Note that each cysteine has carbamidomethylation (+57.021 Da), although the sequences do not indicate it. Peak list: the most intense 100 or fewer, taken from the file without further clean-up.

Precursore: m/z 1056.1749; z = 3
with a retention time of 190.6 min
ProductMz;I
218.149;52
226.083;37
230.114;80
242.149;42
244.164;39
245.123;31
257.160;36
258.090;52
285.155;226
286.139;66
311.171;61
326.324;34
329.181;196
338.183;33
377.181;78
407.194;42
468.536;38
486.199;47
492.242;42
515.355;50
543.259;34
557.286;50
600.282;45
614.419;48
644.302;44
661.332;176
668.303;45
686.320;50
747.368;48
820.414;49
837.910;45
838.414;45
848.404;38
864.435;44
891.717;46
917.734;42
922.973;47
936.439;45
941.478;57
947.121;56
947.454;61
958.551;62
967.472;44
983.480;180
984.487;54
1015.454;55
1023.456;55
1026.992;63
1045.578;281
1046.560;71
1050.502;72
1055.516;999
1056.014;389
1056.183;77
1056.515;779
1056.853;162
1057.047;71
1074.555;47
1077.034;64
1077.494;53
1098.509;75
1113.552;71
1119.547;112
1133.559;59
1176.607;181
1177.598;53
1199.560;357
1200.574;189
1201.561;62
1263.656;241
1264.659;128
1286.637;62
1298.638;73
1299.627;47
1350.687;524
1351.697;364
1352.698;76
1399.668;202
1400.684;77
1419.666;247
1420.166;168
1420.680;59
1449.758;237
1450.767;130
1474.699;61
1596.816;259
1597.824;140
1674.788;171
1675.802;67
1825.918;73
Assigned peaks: 311.17 is b3-H2O | 329.18 is b3 | 377.18 is int. FQT | 407.19 is y3 | 486.20 is int. EPCV | 492.24 is y8 2+ | 557.29 is b10 2+ | 600.28 is y10 2+ | 668.30 is b6-NH3 | 820.41 is y7 | 837.91 is y14 2+ | 838.41 is y14 2+ isotope | 983.48 is y8 | 984.49 is y8 isotope | 1026.99 is y17 2+ | 1098.51 is y9 | 1113.55 is b10 | 1199.56 is y10 | 1298.64 is y11 | 1399.67 is y12 | 1474.70 is b13-NH3 | 1674.79 is y14 | 1675.80 is y14 isotope
Shortlist:
1. AKEPCVESLVSQYFQTVTDYGKDLMEK via the M+1 peak (fairly confident, 85%)
2. other (doubtful, 15%)
Monoisotopic mass: 3164.5046 Da; Intensity explained: 20%; Bond coverage: 10 of 26; From protein: Apolipoprotein A-II (APOA2, P02652); Protein's organism: Homo sapiens; Residues the ladder does not order: A1-E3, P4-V10, S11-Y13, F14-Q15, G21-L24, M25-K27

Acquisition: Origin (species): Homo sapiens. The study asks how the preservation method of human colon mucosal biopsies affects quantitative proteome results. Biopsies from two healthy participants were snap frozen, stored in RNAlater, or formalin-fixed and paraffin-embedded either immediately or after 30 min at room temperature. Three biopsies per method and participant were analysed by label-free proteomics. Experimental condition: material: colon mucosal biopsy (sigmoid colon); clinical group: healthy; treatment: snap frozen; time: 0 min before stabilization; method: label-free nanoLC-MS/MS, Q Exactive Plus, positive HCD. Fragmentation | HCD.